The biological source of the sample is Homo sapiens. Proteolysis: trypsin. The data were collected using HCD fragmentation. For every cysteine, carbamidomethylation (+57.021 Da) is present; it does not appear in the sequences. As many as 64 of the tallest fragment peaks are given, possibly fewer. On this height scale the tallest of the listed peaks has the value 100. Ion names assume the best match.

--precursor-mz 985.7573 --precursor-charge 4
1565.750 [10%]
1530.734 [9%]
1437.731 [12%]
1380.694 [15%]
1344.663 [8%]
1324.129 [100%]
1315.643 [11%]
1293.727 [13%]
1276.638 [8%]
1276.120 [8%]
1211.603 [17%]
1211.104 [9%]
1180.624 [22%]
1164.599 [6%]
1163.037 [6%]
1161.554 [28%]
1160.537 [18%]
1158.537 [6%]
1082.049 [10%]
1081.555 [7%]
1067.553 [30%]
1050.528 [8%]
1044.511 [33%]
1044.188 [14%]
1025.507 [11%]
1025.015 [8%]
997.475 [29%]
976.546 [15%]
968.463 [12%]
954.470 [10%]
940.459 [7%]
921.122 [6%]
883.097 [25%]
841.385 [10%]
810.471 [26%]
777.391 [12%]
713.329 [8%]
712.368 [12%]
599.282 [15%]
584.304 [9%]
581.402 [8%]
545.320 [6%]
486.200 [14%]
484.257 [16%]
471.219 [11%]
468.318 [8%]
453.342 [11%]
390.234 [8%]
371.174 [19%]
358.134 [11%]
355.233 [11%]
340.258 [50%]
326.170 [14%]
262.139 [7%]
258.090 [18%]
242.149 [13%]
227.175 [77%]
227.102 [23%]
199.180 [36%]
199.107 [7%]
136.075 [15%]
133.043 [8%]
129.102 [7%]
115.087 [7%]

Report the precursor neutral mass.
From (m/z − 1.00728) × 4 we get 3939.000 Da.

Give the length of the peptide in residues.
Residues: 33.

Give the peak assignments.
262.139 = y2 | 390.234 = y3 | 777.391 = y6 | 940.459 = y7 | 997.475 = y8 | 1160.537 = y9 | 1344.663 = y11 | 1530.734 = y13 | 968.463 = y16(2+) | 1025.015 = y17(2+) | 1081.555 = y18(2+) | 1161.554 = y19(2+) | 1211.104 = y20(2+) | 1324.129 = y22(2+) | 883.097 = y22(3+) | 1380.694 = y23(2+) | 1565.750 = y26(2+) | 1044.188 = y26(3+) | 227.175 = b2 | 340.258 = b3 | 453.342 = b4 | 581.402 = b5 | 810.471 = b7 | 1067.553 = b9 | 1180.624 = b10 | 1293.727 = b11 | 129.102 = y1-H2O | 1315.643 = y22-NH3(2+) | 1050.528 = b9-NH3 | 199.180 = a2 | 199.107 = internal-PE-CO | 227.102 = internal-PE | 242.149 = internal-LQ | 258.090 = internal-PC | 326.170 = internal-PEV | 355.233 = internal-LLQ | 358.134 = internal-QND | 371.174 = internal-PCL | 468.318 = internal-LLLQ | 471.219 = internal-LQND | 484.257 = internal-PCLL | 486.200 = internal-DPCL | 599.282 = internal-PEVCL | 712.368 = internal-PEVCLL | 133.043 = immonium C(cam) | 136.075 = immonium Y | 1025.507 = y17(2+) isotope | 1082.049 = y18(2+) isotope | 1211.603 = y20(2+) isotope

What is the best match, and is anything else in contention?
ILLLQNDPCLLPEVCLLYNKGEALYGYCNLKDK
Confidence in the match: very high
Close rivals: none in contention

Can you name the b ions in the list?
b2, b3, b4, b5, b7, b9, b10 and b11.

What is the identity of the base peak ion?
Identity of m/z 1324.129: y22(2+) - the last 22 residues (PEVCLLYNKGEALYGYCNLKDK), charge 2+.

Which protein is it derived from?
Zinc finger CCCH-type antiviral protein 1-like (ZC3HAV1L, Q96H79), residues 155 to 187.

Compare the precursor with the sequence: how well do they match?
Calculated m/z: 985.7569; error: +0.4 ppm.